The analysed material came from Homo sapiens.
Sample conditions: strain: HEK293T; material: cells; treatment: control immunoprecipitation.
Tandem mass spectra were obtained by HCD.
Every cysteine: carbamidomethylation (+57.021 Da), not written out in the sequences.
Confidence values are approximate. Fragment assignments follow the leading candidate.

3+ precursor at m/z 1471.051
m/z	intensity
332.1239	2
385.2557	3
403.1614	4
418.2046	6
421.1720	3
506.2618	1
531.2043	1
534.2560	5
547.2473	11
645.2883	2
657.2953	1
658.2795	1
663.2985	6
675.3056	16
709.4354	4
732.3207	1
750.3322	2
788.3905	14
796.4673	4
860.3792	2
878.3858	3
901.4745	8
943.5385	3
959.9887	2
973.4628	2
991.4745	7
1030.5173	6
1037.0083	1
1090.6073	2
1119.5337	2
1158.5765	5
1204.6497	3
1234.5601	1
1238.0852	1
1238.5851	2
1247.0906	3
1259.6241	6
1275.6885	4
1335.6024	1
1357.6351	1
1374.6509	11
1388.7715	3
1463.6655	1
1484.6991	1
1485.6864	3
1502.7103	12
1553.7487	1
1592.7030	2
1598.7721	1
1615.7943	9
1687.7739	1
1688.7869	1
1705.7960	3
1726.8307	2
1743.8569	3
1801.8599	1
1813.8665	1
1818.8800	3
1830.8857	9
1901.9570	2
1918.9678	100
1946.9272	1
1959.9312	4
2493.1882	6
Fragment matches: 418.2046 = y3+ | 421.1720 = int. DFSA | 547.2473 = y4+ | 657.2953 = y5-H2O+ | 658.2795 = y5-NH3+ | 675.3056 = y5+ | 788.3905 = y6+ | 901.4745 = y7+ | 1030.5173 = y8+ | 1037.0083 = y17++ | 1158.5765 = y9+ | 1238.0852 = y21-H2O++ | 1238.5851 = y21-NH3++ | 1247.0906 = y21++ | 1259.6241 = y10+ | 1357.6351 = y11-NH3+ | 1374.6509 = y11+ | 1484.6991 = y12-H2O+ | 1485.6864 = y12-NH3+ | 1502.7103 = y12+ | 1598.7721 = y13-NH3+ | 1615.7943 = y13+ | 1726.8307 = y14-NH3+ | 1743.8569 = y14+ | 1813.8665 = y15-NH3+ | 1830.8857 = y15+ | 1959.9312 = y16+ | 2493.1882 = y21+
Match: [Carbamyl]-N[Deamidated]VTGLLSQSDSKSSKLTKDFSALESQLQDTQELLQEENR 35% / [Carbamyl]-NVTGLLSQSDSKSSKLTKDFSALESQLQDTQELLQEENR via the M+1 peak 25% / [Carbamyl]-NVTGLLSQ[Deamidated]SDSKSSKLTKDFSALESQLQDTQELLQEENR 25%
Protein: Myosin-9 (MYH9, P35579)
Position in protein: 1284-1322
Protein's organism: Homo sapiens
Precursor neutral mass: 4410.131 Da